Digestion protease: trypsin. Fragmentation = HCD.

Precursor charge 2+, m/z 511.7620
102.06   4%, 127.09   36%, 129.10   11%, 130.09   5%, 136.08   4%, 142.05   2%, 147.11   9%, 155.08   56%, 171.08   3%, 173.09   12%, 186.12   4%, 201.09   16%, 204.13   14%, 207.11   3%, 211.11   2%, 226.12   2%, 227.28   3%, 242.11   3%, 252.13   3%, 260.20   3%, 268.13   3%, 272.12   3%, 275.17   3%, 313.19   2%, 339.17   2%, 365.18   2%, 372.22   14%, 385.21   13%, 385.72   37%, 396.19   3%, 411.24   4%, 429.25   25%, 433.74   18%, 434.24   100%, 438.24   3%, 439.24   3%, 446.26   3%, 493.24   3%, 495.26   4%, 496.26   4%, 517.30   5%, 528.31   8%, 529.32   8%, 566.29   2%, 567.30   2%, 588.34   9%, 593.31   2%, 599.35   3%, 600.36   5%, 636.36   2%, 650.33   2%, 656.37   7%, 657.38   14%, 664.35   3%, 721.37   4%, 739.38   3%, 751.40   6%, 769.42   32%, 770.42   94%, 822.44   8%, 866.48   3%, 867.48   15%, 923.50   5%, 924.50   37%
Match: AEAYAAGELK, good
Modified residues: none
Error: +1.4 ppm
Explained intensity: 14%
Bond coverage: 7 of 9
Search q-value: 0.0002
Order taken from the database: A1-E2, G7-E8
Peak assignments: 102.06 = immonium E, 129.10 = y1-H2O, 130.09 = y1-NH3, 136.08 = immonium Y, 147.11 = y1, 173.09 = a2, 201.09 = b2, 260.20 = y2, 272.12 = b3, 446.26 = y4, 517.30 = y5, 588.34 = y6, 751.40 = y7, 822.44 = y8